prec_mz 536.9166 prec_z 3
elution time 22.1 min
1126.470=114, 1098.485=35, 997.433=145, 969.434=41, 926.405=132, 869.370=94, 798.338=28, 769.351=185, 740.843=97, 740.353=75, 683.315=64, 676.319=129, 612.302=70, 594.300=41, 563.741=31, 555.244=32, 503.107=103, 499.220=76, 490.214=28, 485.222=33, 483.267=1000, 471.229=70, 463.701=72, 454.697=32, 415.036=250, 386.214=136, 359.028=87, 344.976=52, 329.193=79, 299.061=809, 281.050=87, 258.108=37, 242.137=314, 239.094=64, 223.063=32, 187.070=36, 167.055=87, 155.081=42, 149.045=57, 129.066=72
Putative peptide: AGEGRPN(+0.98)GEGAEPGPGR
Confidence: 0.99
PTMs: deamidation on N7
Calculated mass: 1607.7288 Da
Precursor mass error: -0.5 ppm
Explained intensity: 60%
Source protein: Zinc finger protein 219 (ZNF219, Q9P2Y4)
Observed mass: 1607.728 Da
Peak labels: 129.066 -> b2; 155.081 -> int. PG; 187.070 -> int. GE; 242.137 -> y5²⁺; 258.108 -> b3; 329.193 -> y3; 386.214 -> y4; 454.697 -> b10-H2O²⁺; 463.701 -> b10²⁺; 471.229 -> b5; 483.267 -> y5; 490.214 -> b11-H2O²⁺; 499.220 -> b11²⁺; 563.741 -> b12²⁺; 594.300 -> y6-H2O; 676.319 -> y14²⁺; 683.315 -> b7; 740.843 -> y15²⁺; 769.351 -> y16²⁺; 869.370 -> b9; 969.434 -> a11; 997.433 -> b11; 1098.485 -> a12; 1126.470 -> b12

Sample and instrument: Source species: Homo sapiens. enzyme=trypsin. Peptides were fragmented with HCD.